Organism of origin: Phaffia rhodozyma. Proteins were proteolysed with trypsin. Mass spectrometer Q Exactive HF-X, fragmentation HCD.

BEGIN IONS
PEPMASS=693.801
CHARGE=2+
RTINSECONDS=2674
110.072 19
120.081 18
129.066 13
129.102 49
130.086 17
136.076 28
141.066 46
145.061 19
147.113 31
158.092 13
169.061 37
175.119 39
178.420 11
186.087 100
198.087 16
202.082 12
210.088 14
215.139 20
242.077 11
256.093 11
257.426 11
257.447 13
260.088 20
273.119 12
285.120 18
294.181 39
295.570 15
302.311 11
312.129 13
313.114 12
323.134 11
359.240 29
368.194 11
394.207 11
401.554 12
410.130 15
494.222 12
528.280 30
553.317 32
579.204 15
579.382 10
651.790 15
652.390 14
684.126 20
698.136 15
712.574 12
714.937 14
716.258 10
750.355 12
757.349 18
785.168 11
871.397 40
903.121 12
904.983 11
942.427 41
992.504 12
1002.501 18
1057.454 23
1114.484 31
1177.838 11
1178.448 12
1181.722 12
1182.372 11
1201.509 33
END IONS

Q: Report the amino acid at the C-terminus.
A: Residue: lysine (K).

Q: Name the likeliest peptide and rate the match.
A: ANSGDANNDSFFK, probability 99%

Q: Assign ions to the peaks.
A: immonium F (120.081) | y1-H2O (129.102) | y1-NH3 (130.086) | internal-SG (145.061) | y1 (147.113) | a2 (158.092) | b2-NH3 (169.061) | b2 (186.087) | internal-NS (202.082) | internal-SGD-H2O (242.077) | b3-NH3 (256.093) | internal-SGD (260.088) | b3 (273.119) | y2 (294.181) | b4-H2O (312.129) | b4-NH3 (313.114) | y4 (528.280) | y6 (757.349) | y7 (871.397) | y8 (942.427) | y9 (1057.454) | y10 (1114.484) | y11 (1201.509)